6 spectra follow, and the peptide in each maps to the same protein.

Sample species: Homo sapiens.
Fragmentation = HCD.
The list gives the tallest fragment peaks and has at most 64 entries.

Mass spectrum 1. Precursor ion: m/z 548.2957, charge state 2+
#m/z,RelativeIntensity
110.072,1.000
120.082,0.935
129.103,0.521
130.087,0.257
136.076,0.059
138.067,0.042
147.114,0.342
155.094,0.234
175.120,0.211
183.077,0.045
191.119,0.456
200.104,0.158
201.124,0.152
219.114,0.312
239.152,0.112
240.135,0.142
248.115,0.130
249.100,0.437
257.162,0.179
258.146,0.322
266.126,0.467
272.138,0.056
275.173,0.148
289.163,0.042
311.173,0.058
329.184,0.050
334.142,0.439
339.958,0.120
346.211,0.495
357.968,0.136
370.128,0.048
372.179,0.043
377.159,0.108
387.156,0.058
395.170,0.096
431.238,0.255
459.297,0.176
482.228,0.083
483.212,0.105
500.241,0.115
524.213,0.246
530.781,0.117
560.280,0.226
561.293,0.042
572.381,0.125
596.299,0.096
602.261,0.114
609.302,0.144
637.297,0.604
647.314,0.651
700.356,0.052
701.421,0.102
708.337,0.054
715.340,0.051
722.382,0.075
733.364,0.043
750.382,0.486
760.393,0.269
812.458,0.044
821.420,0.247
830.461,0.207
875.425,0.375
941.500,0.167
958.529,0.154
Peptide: HQEELIAQK (high)
Fragment annotation: 110.072 = H immonium, 129.103 = y1-H2O, 130.087 = y1-NH3, 147.114 = y1, 200.104 = AQ internal, 248.115 = b2-H2O, 249.100 = b2-NH3, 257.162 = y2-H2O, 258.146 = y2-NH3, 266.126 = b2, 275.173 = y2, 329.184 = y3-NH3, 346.211 = y3, 372.179 = EEL internal, 377.159 = b3-H2O, 387.156 = QEE internal, 395.170 = b3, 459.297 = y4, 500.241 = QEEL internal, 524.213 = b4, 572.381 = y5, 609.302 = a5, 637.297 = b5, 701.421 = y6, 750.382 = b6, 812.458 = y7-H2O, 821.420 = b7, 830.461 = y7, 941.500 = y8-NH3, 958.529 = y8

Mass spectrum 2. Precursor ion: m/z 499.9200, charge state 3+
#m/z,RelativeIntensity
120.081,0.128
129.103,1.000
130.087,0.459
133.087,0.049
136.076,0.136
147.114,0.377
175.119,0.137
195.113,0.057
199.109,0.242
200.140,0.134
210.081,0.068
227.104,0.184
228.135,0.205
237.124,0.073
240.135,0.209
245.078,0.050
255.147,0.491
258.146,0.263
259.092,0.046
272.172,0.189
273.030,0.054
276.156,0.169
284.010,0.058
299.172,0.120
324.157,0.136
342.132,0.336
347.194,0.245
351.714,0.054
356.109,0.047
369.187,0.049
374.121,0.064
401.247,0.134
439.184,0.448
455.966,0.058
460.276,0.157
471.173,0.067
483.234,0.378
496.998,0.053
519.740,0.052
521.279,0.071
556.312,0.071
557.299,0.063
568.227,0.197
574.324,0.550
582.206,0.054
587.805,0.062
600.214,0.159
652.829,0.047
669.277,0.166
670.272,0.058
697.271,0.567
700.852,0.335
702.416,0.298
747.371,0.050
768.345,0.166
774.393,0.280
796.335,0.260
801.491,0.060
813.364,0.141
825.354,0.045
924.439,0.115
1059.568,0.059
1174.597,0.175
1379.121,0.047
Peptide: PPEDEEVKNLAEK (high)
Fragment annotation: 129.103 = y1-H2O, 130.087 = y1-NH3, 147.114 = y1, 195.113 = b2, 199.109 = PE-CO internal, 200.140 = NL-CO internal, 227.104 = PE internal, 228.135 = NL internal, 245.078 = ED internal, 258.146 = y2-H2O, 259.092 = EE internal, 276.156 = y2, 299.172 = NLA internal, 324.157 = b3, 342.132 = PED internal, 347.194 = y3, 351.714 = y6 2+, 356.109 = EDE-H2O internal, 374.121 = EDE internal, 401.247 = y7 2+, 439.184 = b4, 460.276 = y4, 471.173 = PEDE internal, 519.740 = b9 2+, 521.279 = y9-H2O 2+, 556.312 = y5-H2O, 557.299 = y5-NH3, 568.227 = b5, 574.324 = y5, 587.805 = y10 2+, 600.214 = PEDEE internal, 669.277 = a6, 697.271 = b6, 700.852 = y12 2+, 702.416 = y6, 768.345 = a7, 796.335 = b7, 801.491 = y7, 924.439 = b8, 1059.568 = y9, 1174.597 = y10

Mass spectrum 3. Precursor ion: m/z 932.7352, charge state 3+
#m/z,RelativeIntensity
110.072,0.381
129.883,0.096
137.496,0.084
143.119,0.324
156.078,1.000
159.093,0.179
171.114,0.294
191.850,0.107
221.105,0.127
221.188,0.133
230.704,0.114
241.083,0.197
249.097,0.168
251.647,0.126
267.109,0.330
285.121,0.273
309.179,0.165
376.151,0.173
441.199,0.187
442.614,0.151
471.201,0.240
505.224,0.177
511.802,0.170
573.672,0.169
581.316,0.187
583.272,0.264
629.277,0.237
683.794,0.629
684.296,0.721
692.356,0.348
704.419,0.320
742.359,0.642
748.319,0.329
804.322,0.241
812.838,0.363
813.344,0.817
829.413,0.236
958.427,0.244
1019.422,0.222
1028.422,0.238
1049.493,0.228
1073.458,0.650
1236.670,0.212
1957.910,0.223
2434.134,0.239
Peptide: AVQQHQHGYDSDEEVDSELGTWEH (high)
Fragment annotation: 110.072 = H immonium, 143.119 = a2, 156.078 = y1, 159.093 = W immonium, 171.114 = b2, 267.109 = y2-H2O, 285.121 = y2, 471.201 = y3, 629.277 = y5, 683.794 = b12 2+, 684.296 = b12 2+ isotope, 692.356 = b6, 742.359 = y6, 748.319 = b13 2+, 804.322 = b14-NH3 2+, 812.838 = b14 2+, 829.413 = b7, 958.427 = y8, 1019.422 = b18-NH3 2+, 1049.493 = b9, 1073.458 = y9

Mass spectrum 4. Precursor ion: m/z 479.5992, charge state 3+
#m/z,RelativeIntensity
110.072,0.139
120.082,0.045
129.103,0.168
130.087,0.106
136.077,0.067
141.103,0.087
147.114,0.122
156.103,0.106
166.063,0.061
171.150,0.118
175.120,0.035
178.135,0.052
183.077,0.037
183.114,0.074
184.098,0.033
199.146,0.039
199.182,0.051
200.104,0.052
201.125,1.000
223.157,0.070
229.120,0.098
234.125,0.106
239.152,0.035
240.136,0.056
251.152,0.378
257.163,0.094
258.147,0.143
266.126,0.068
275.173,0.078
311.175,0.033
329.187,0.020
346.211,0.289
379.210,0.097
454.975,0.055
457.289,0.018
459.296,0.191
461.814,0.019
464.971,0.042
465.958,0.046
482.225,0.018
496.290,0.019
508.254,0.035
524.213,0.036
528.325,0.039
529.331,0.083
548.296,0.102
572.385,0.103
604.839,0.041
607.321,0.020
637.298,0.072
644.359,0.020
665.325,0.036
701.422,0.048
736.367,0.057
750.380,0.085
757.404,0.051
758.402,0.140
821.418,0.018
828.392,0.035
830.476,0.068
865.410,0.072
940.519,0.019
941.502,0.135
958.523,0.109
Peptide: N[+0.9840]ILHQEELIAQK (high)
Fragment annotation: 110.072 = H immonium, 129.103 = y1-H2O, 130.087 = y1-NH3, 147.114 = y1, 200.104 = AQ internal, 201.125 = a2, 223.157 = LH-CO internal, 229.120 = b2, 240.136 = b4 2+, 251.152 = LH internal, 257.163 = y2-H2O, 258.147 = y2-NH3, 266.126 = HQ internal, 275.173 = y2, 329.187 = y3-NH3, 346.211 = y3, 379.210 = LHQ internal, 459.296 = y4, 508.254 = LHQE internal, 524.213 = HQEE internal, 548.296 = y9 2+, 572.385 = y5, 604.839 = y10 2+, 607.321 = b5, 701.422 = y6, 736.367 = b6, 865.410 = b7, 940.519 = y8-H2O, 941.502 = y8-NH3, 958.523 = y8

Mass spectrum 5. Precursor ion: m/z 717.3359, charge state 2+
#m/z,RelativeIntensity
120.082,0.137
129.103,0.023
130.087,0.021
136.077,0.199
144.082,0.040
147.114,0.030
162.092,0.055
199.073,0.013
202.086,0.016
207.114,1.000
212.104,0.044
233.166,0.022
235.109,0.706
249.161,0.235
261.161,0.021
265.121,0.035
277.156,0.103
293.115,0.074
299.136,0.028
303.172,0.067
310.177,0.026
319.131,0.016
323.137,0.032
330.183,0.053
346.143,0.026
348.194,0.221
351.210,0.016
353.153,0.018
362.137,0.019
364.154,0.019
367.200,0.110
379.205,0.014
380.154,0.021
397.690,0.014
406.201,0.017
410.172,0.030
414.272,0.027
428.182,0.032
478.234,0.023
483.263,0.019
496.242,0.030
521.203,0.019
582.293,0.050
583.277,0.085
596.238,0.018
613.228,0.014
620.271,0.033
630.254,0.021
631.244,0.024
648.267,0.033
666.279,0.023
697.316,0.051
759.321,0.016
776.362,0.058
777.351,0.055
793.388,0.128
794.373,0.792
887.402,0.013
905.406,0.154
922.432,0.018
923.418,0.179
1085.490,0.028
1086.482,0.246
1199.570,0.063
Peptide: SFLYEPNSQ[+0.9840]GYK (fairly high); alternatively SFLYEPN[+0.9840]SQGYK (very low)
Fragment annotation under the best match: 120.082 = F immonium, 129.103 = y1-H2O, 130.087 = y1-NH3, 136.077 = Y immonium, 147.114 = y1, 207.114 = a2, 212.104 = PN internal, 233.166 = FL-CO internal, 235.109 = b2, 249.161 = LY-CO internal, 261.161 = FL internal, 265.121 = YE-CO internal, 277.156 = LY internal, 293.115 = YE internal, 299.136 = PNS internal, 310.177 = y2, 330.183 = b3-H2O, 348.194 = b3, 367.200 = y3, 397.690 = y7 2+, 406.201 = LYE internal, 428.182 = EPNS internal, 478.234 = y4-H2O, 496.242 = y4, 583.277 = y5, 648.267 = PNSQ[+0.9840]GY internal, 697.316 = y6, 776.362 = y7-H2O, 777.351 = y7-NH3, 794.373 = y7, 905.406 = y8-H2O, 923.418 = y8, 1086.482 = y9, 1199.570 = y10

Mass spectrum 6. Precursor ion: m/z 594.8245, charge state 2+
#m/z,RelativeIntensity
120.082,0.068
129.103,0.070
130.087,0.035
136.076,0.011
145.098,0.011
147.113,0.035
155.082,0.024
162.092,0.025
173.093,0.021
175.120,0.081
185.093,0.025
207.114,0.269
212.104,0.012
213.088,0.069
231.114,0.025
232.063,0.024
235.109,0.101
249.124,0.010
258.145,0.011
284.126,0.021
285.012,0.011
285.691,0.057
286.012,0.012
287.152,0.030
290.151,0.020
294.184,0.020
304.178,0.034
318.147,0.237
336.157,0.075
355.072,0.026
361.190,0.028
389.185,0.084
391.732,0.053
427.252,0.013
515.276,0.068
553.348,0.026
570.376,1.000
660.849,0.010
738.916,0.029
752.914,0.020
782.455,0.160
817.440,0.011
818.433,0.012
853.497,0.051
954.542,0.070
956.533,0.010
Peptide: SFTAPDPGLKR (high)
Fragment annotation: 120.082 = F immonium, 145.098 = TA-CO internal, 155.082 = PG internal, 173.093 = TA internal, 175.120 = y1, 185.093 = PD-CO internal, 207.114 = a2, 213.088 = PD internal, 231.114 = FT-H2O internal, 235.109 = b2, 249.124 = FT internal, 284.126 = APD internal, 285.691 = y5 2+, 318.147 = b3-H2O, 336.157 = b3, 389.185 = b4-H2O, 391.732 = y7 2+, 427.252 = y8 2+, 553.348 = y5-NH3, 570.376 = y5, 782.455 = y7, 853.497 = y8, 954.542 = y9

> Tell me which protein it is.
SURP and G-patch domain-containing protein 1 (SUGP1, Q8IWZ8).

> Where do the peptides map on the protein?
NILHQEELIAQK (31-42), HQEELIAQK (34-42), PPEDEEVKNLAEK (257-269), SFLYEPNSQGYK (296-307), SFTAPDPGLKR (326-336), AVQQHQHGYDSDEEVDSELGTWEH (475-498).

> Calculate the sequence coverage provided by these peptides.
72 of 645 residues; coverage 11%.